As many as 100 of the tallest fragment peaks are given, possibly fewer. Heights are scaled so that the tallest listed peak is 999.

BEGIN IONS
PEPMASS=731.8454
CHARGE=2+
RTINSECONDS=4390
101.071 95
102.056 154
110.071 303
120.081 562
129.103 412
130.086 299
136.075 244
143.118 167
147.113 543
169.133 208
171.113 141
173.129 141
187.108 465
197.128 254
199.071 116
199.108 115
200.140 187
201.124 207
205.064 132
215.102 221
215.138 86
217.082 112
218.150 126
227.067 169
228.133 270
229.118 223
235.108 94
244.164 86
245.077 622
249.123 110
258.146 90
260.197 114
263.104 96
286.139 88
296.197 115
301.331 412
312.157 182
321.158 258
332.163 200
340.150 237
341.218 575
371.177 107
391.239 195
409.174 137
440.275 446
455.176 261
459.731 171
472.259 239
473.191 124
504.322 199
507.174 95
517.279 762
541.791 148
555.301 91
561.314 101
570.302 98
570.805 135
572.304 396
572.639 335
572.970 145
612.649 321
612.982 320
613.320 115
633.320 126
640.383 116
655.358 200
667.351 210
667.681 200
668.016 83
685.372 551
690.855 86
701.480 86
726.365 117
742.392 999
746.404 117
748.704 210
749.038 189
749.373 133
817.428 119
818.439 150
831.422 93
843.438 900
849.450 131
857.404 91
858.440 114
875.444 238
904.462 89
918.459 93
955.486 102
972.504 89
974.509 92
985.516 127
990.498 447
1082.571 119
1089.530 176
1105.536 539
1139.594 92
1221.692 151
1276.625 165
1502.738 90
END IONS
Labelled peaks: 147.113 (y1), 218.150 (y2), 321.158 (y3), 517.279 (y5), 685.372 (y7), 742.392 (y8), 843.438 (y9), 990.498 (y10), 1105.536 (y11), 245.077 (b2), 473.191 (b4), 129.103 (y1-H2O), 130.086 (y1-NH3), 200.140 (y2-H2O), 201.124 (y2-NH3), 972.504 (y10-H2O), 227.067 (b2-H2O), 340.150 (b3-H2O), 455.176 (b4-H2O), 102.056 (a1), 217.082 (a2), 371.177 (int. APVC), 120.081 (imm F)
Potential peptides:
- EDIDFTGPAPVCAK	0.99
PTMs: none | Molecular formula: C64H99N15O22S | Error: -3.2 ppm | Intensity explained: 40% | Cleavages seen: 10 of 13 | Neutral mass: 1461.676 Da | Residues whose order the peaks leave open: E1-D2, P8-A9, P10-V11

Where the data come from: The sample was prepared from Mus musculus. The sample: strain: C57BL/10J; extract: SDS lysate, MED FASP LysC and trypsin digest. The enzyme used for digestion was trypsin. The peptide ions were fragmented by HCD; the mass spectrometer was Q Exactive HF.